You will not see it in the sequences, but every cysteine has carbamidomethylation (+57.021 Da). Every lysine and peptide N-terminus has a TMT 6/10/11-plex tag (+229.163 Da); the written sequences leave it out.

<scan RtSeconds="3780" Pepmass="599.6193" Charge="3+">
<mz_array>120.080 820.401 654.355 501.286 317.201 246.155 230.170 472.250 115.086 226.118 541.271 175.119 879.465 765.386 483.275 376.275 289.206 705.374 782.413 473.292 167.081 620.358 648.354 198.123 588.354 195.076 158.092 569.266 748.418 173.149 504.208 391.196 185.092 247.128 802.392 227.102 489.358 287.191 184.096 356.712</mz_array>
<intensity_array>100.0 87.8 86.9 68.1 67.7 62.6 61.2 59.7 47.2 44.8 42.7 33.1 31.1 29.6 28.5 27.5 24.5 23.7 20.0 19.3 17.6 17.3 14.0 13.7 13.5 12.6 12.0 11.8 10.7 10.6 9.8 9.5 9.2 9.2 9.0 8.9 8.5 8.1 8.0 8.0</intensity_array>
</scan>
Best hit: SPSFGDPQLS(+79.97)PEAR (high)
Modifications: phosphorylation on S10
Theoretical neutral mass: 1795.8345 Da
Matched intensity: 82%
Bond coverage: 8 of 13
Protein: Supervillin (SVIL, O95425)
Protein's organism: Homo sapiens
Neutral mass: 1795.836 Da
Assignments: 175.119: y(1)+, 246.155: y(2)+, 472.250: y(4)+, 317.201: b(1)+, 501.286: b(3)+, 648.354: b(4)+, 705.374: b(5)+, 820.401: b(6)+, 158.092: y(1)-NH3+, 541.271: y(5)-H3PO4+, 654.355: y(6)-H3PO4+, 782.413: y(7)-H3PO4+, 879.465: y(8)-H3PO4+, 483.275: b(3)-H2O+, 802.392: b(6)-H2O+, 289.206: a(1)+, 473.292: a(3)+, 620.358: a(4)+, 167.081: internal-PS-H2O, 185.092: internal-PS, 198.123: internal-PQ-CO, 226.118: internal-PQ, 227.102: internal-PE, 504.208: internal-PSFGD, 120.080: immonium F, 230.170: whole tag

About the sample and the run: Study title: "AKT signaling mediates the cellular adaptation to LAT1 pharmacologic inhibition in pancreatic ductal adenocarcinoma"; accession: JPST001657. Organism(s): Homo sapiens. Protein cleavage by trypsin. The mass spectrometer was Q Exactive.